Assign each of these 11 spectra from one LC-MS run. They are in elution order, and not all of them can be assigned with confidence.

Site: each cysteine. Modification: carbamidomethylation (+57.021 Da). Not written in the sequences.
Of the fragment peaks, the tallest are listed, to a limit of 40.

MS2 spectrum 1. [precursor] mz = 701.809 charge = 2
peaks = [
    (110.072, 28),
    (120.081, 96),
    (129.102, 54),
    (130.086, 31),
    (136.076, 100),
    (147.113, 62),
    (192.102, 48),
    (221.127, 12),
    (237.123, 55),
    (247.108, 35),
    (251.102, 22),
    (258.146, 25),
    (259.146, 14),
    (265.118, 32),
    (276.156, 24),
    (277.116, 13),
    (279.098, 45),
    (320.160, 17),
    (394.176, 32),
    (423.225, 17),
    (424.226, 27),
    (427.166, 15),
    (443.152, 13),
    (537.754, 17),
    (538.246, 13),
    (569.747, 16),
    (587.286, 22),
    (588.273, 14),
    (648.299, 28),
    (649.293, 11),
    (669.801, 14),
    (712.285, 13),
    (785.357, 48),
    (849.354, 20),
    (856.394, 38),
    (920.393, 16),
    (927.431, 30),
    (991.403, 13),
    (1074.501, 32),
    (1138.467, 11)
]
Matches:
* YTFAAHM(+15.99)D(-18.01)GTYK, 0.30
* YTFAAHM(+15.99)DGT(-18.01)YK, 0.05
Observed mass: 1401.603 Da
Marked peaks under the best match: 110.072 Imm-H, 120.081 Imm-F, 129.102 y1-H2O, 130.086 y1-NH3, 136.076 Imm-Y, 147.113 y1, 237.123 a2, 247.108 b2-H2O, 265.118 b2, 320.160 internal TFA, 394.176 b3-H2O, 537.754 y10-CH4SO 2+, 569.747 y10 2+, 648.299 y6-CH4SO, 785.357 y7-CH4SO, 849.354 y7, 856.394 y8-CH4SO, 920.393 y8, 927.431 y9-CH4SO, 1074.501 y10-CH4SO

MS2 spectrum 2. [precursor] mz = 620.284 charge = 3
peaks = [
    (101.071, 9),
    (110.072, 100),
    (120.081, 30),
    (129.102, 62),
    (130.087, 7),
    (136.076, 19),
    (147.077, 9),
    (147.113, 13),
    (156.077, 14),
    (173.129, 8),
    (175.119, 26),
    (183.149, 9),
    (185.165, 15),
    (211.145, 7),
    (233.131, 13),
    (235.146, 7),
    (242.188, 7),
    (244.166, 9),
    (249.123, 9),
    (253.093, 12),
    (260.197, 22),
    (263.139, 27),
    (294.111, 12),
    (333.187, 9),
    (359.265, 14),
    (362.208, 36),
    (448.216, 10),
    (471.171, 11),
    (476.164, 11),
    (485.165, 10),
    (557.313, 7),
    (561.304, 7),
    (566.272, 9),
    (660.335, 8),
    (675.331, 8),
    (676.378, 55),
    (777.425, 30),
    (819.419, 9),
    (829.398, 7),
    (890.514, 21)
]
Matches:
* HN(+0.98)NCM(+15.99)ASHLTPAVYAR, 0.75
Observed mass: 1857.830 Da
Marked peaks: 110.072 Imm-H, 136.076 Imm-Y, 175.119 y1, 235.146 internal VY-CO, 253.093 b2, 263.139 internal VY, 476.164 b8-H2O 2+, 485.165 b8 2+, 676.378 y6, 777.425 y7, 890.514 y8

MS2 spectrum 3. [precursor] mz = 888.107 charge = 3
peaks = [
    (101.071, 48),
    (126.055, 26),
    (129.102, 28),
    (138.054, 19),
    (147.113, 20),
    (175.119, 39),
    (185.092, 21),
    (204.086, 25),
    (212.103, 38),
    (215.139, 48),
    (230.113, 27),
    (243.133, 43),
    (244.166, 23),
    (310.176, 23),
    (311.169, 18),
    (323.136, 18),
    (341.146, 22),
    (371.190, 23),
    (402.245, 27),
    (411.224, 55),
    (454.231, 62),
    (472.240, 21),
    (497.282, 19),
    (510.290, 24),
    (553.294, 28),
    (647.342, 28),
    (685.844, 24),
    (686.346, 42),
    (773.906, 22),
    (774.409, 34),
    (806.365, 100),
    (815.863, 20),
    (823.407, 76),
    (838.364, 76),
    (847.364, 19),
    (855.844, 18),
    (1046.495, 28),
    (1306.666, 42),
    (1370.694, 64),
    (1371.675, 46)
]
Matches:
* LEQTVSMATTTQPM(+15.99)TQHLHVTYK via the M+1 peak, 0.75
* LEQTVSMATTTQPM(+15.99)TQ(+0.98)HLHVTYK, 0.05
* LEQTVSMATTTQ(+0.98)PM(+15.99)TQHLHVTYK, 0.05
Protein match: Peroxynitrite isomerase THAP4 (THAP4, Q8WY91)
Observed mass: 2661.299 Da (M+1 peak)
Marked peaks under the best match: 101.071 Imm-Q, 129.102 y1-H2O, 147.113 y1, 215.139 a2, 243.133 b2, 310.176 y2, 371.190 b3, 411.224 y3, 454.231 b4-H2O, 472.240 b4, 510.290 y4, 553.294 b5-H2O, 647.342 y5, 685.844 y11 2+, 686.346 y11 2+ M+1, 1370.694 y11

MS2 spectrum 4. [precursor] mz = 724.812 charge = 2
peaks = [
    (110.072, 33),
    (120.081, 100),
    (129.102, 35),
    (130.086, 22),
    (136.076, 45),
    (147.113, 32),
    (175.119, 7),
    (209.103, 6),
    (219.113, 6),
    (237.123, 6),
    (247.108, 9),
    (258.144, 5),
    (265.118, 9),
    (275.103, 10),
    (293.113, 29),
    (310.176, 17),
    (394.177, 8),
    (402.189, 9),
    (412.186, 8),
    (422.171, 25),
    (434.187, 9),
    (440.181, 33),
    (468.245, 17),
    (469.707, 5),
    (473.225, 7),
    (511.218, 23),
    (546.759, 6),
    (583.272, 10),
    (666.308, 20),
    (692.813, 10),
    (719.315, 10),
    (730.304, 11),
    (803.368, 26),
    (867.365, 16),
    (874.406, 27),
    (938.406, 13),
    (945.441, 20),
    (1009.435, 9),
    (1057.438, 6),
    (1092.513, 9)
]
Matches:
* (+27.99)-YTFAAHM(+15.99)DGTYK, 0.90
PTMs: formylation on the N-terminus and oxidation on M7
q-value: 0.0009
Protein match: Transmembrane emp24 domain-containing protein 2 (TMED2, Q15363)
Observed mass: 1447.609 Da
Marked peaks: 110.072 Imm-H, 120.081 Imm-F, 129.102 y1-H2O, 130.086 y1-NH3, 136.076 Imm-Y, 147.113 y1, 209.103 internal AH, 219.113 internal FA, 265.118 a2, 275.103 b2-H2O, 293.113 b2, 310.176 y2, 402.189 y7-CH4SO 2+, 412.186 a3, 422.171 b3-H2O, 434.187 y7 2+, 440.181 b3, 468.245 y4, 469.707 y8 2+, 511.218 b4, 583.272 y5, 666.308 y6-CH4SO, 692.813 precursor-CH4SO 2+, 719.315 b6, 730.304 y6, 803.368 y7-CH4SO, 867.365 y7, 874.406 y8-CH4SO, 938.406 y8, 945.441 y9-CH4SO, 1009.435 y9, 1092.513 y10-CH4SO

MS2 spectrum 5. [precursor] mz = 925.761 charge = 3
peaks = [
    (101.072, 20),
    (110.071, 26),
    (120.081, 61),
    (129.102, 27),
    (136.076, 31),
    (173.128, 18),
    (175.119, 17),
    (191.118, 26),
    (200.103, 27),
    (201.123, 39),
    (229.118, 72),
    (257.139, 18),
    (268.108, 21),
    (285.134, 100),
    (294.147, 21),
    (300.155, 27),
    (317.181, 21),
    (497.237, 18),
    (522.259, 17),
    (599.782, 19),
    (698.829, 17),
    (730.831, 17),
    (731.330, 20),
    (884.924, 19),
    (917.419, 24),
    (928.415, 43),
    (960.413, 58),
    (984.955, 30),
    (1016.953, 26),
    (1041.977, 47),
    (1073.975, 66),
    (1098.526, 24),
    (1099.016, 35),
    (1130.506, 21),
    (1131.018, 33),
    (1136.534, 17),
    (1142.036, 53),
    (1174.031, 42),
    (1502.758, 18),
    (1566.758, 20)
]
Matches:
* LDAQSLNLSQEDFDRYM(+15.99)SGQTSPR via the M+1 peak, 0.90
PTMs: oxidation on M17
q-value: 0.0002
Protein match: Rab5 GDP/GTP exchange factor (RABGEF1, Q9UJ41)
Observed mass: 2774.261 Da (M+1 peak)
Marked peaks: 101.072 Imm-Q, 120.081 Imm-F, 136.076 Imm-Y, 175.119 y1, 200.103 internal AQ, 201.123 a2, 229.118 b2, 300.155 b3, 497.237 b5-H2O, 599.782 y10 2+, 698.829 y12-CH4SO 2+, 730.831 y12 2+, 731.330 y12 2+ M+1, 928.415 y16-CH4SO 2+, 960.413 y16 2+, 984.955 y17-CH4SO 2+, 1016.953 y17 2+, 1041.977 y18-CH4SO 2+, 1073.975 y18 2+, 1130.506 y19 2+, 1142.036 y20-CH4SO 2+, 1174.031 y20 2+

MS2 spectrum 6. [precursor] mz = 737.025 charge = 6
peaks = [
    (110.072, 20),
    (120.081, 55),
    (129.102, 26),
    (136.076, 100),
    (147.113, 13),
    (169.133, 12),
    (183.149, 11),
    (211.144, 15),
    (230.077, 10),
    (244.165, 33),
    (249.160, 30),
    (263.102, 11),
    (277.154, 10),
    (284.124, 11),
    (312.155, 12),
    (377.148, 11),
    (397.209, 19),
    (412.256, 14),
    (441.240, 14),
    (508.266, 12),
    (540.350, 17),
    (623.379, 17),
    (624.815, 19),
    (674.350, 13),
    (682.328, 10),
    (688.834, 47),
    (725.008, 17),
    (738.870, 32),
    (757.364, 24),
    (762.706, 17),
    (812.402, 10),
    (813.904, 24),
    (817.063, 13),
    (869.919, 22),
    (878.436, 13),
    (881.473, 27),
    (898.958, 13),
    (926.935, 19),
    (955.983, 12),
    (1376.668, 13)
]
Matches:
* IPVDASKPNPNDVEFDNLYLDM(+15.99)NGIIHPCTHPEDKPAPK via the M+3 peak, 0.60
* IPVDASKPNPNDVEFDNLYLDM(+15.99)N(+0.98)GIIHPCTHPEDKPAPK via the M+2 peak, 0.35
Protein match: 5'-3' exoribonuclease 2 (XRN2, Q9H0D6)
Observed mass: 4416.106 Da (M+3 peak)
Marked peaks under the best match: 110.072 Imm-H, 120.081 Imm-F, 129.102 y1-H2O, 136.076 Imm-Y, 147.113 y1, 183.149 a2, 211.144 b2, 230.077 internal ND, 244.165 y2, 249.160 internal LY-CO, 263.102 internal FD, 277.154 internal LY, 312.155 internal PVD, 377.148 internal FDN, 412.256 y4, 441.240 y8 2+, 540.350 y5, 624.815 b12 2+, 674.350 b13 2+, 688.834 y12 2+, 725.008 y19 3+, 738.870 b14 2+, 757.364 y13 2+, 762.706 y20 3+, 812.402 b15 2+, 813.904 y14 2+, 817.063 y21 3+, 869.919 b16 2+, 881.473 y8, 898.958 y16 2+, 926.935 b17 2+, 955.983 y17 2+, 1376.668 y12

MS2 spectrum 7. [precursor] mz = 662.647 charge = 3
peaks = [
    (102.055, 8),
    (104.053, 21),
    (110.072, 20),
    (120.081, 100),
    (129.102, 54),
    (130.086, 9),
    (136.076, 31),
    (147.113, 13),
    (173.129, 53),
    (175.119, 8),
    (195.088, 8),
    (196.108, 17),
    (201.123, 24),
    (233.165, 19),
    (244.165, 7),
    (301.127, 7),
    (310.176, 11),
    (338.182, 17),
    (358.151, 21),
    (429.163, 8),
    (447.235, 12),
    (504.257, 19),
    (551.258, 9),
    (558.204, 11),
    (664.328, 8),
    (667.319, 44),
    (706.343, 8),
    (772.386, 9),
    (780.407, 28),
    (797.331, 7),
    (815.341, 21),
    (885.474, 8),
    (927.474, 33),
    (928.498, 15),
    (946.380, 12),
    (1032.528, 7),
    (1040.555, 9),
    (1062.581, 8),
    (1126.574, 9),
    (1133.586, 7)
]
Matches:
* (+27.99)-TKPSDEEMLFIYGHYK, 0.80
* TKPS(+27.99)DEEMLFIYGHYK, 0.10
Protein match: Acyl-CoA-binding protein (DBI, P07108)
Observed mass: 1984.919 Da
Marked peaks under the best match: 102.055 a1, 104.053 Imm-M, 110.072 Imm-H, 120.081 Imm-F, 129.102 y1-H2O, 130.086 y1-NH3, 136.076 Imm-Y, 147.113 y1, 195.088 internal GH, 301.127 internal HY, 310.176 y2, 358.151 internal YGH, 429.163 internal PSDE, 447.235 y3, 504.257 y4, 558.204 internal PSDEE, 667.319 y5, 706.343 y11-H2O 2+, 780.407 y6, 797.331 b7-H2O, 815.341 b7, 927.474 y7, 946.380 b8, 1040.555 y8

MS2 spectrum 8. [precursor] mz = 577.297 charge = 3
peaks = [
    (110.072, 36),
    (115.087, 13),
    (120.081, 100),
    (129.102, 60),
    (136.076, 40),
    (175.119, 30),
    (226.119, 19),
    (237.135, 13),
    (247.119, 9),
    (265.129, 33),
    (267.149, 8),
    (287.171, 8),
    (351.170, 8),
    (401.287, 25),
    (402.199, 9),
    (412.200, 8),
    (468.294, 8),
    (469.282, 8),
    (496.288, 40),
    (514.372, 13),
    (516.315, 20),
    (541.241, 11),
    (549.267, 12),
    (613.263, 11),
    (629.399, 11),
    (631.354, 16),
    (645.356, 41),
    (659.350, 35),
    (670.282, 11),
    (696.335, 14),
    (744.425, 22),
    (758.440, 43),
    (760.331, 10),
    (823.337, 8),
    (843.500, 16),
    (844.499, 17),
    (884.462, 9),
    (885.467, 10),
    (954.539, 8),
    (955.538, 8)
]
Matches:
* (+27.99)-VHFEESSKLEDLLR, 0.85
PTMs: formylation on the N-terminus
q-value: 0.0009
Protein match: X-ray repair cross-complementing protein 6 (XRCC6, P12956)
Observed mass: 1728.869 Da
Marked peaks: 110.072 Imm-H, 120.081 Imm-F, 175.119 y1, 237.135 a2, 247.119 b2-H2O, 265.129 b2, 401.287 y3, 412.200 b3, 516.315 y4, 541.241 b4, 645.356 y5, 670.282 b5, 758.440 y6

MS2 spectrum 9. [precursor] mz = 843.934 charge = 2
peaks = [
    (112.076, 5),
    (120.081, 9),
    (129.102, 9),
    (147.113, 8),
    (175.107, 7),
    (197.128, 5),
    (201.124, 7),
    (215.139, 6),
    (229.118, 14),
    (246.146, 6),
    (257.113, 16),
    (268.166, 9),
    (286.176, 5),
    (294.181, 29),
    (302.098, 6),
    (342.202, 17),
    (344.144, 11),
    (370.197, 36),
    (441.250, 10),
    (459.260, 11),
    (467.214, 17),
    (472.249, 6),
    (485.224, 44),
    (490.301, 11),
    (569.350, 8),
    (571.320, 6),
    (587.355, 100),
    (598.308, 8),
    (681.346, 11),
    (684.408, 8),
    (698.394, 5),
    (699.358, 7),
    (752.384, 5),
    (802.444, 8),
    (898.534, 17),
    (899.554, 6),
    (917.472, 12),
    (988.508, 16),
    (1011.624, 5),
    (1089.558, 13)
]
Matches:
* (+27.99)-LDLDLTADSQPPVFK, 0.85
PTMs: formylation on the N-terminus
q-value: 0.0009
Protein match: Transcription intermediary factor 1-beta (TRIM28, Q13263)
Observed mass: 1685.853 Da
Marked peaks: 120.081 Imm-F, 129.102 y1-H2O, 147.113 y1, 197.128 internal PV, 215.139 internal LT, 229.118 a2, 257.113 b2, 268.166 internal LTA-H2O, 286.176 internal LTA, 294.181 y2, 342.202 a3, 344.144 internal DLD, 370.197 b3, 441.250 internal PPVF, 467.214 b4-H2O, 485.224 b4, 490.301 y4, 587.355 y5, 598.308 b5, 681.346 b6-H2O, 699.358 b6, 752.384 b7-H2O, 802.444 y7, 917.472 y8, 988.508 y9, 1089.558 y10

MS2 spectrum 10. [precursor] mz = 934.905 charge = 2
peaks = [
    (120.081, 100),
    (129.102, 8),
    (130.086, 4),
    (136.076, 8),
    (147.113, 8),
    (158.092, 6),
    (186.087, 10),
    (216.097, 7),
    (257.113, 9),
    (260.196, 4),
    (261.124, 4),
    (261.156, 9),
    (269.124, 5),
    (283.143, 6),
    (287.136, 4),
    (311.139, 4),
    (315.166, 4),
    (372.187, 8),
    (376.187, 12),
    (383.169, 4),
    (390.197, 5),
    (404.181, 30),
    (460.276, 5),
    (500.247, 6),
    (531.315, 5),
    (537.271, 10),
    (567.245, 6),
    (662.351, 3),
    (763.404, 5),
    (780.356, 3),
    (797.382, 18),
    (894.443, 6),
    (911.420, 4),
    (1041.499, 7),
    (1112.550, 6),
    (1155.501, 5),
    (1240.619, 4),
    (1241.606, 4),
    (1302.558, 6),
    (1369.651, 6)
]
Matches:
* (+27.99)-IDFYFDENPYFENK, 0.85
PTMs: formylation on the N-terminus
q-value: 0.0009
Observed mass: 1867.795 Da
Marked peaks: 120.081 Imm-F, 129.102 y1-H2O, 130.086 y1-NH3, 136.076 Imm-Y, 147.113 y1, 257.113 b2, 261.124 internal PY, 261.156 y2, 283.143 internal FY-CO, 311.139 internal FY, 372.187 y3-H2O, 376.187 a3, 390.197 y3, 404.181 b3, 537.271 y4, 567.245 b4, 780.356 y6-NH3, 797.382 y6, 911.420 y7, 1155.501 y9, 1302.558 y10

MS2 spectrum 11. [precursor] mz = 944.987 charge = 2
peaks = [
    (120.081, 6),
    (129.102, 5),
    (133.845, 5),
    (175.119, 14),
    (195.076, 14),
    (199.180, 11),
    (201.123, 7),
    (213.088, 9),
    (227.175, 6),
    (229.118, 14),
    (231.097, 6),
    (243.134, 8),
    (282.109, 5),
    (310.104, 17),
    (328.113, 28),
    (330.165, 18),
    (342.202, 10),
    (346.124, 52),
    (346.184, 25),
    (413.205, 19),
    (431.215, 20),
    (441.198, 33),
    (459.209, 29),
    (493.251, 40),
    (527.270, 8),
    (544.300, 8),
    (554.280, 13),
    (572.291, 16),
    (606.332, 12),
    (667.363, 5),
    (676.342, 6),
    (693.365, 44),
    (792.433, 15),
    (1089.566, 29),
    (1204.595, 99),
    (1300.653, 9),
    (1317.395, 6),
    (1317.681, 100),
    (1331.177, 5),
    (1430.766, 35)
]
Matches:
* ETDLLLDD(-18.01)SLVSIFGNR, 0.75
* ETDLLLDDS(-18.01)LVSIFGNR, 0.15
Protein match: Peroxiredoxin-5, mitochondrial (PRDX5, P30044)
Observed mass: 1887.959 Da
Marked peaks under the best match: 120.081 Imm-F, 175.119 y1, 199.180 internal LL-CO, 201.123 internal SL, 213.088 b2-H2O, 227.175 internal LL, 229.118 internal DL, 231.097 b2, 328.113 b3-H2O, 330.165 internal TDL, 342.202 internal DLL, 346.124 b3, 346.184 y3, 431.215 a4, 441.198 b4-H2O, 459.209 b4, 493.251 y4, 544.300 a5, 554.280 b5-H2O, 572.291 b5, 606.332 y5, 667.363 b6-H2O, 676.342 y6-NH3, 693.365 y6, 792.433 y7, 1089.566 y10, 1204.595 y11, 1300.653 y12-NH3, 1317.681 y12, 1430.766 y13

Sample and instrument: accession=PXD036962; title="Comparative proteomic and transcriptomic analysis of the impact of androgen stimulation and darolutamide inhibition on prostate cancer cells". Taxonomy: Homo sapiens. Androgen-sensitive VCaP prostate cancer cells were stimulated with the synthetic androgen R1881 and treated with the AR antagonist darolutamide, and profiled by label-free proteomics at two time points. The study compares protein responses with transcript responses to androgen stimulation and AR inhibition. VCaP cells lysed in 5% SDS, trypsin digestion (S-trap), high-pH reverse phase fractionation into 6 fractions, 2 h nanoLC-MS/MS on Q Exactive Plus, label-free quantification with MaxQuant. Conditions of this sample: strain: VCaP; material: prostate cancer cell line. Proteolysis: trypsin. Instrument used: Q Exactive Plus. Fragmentation used: HCD.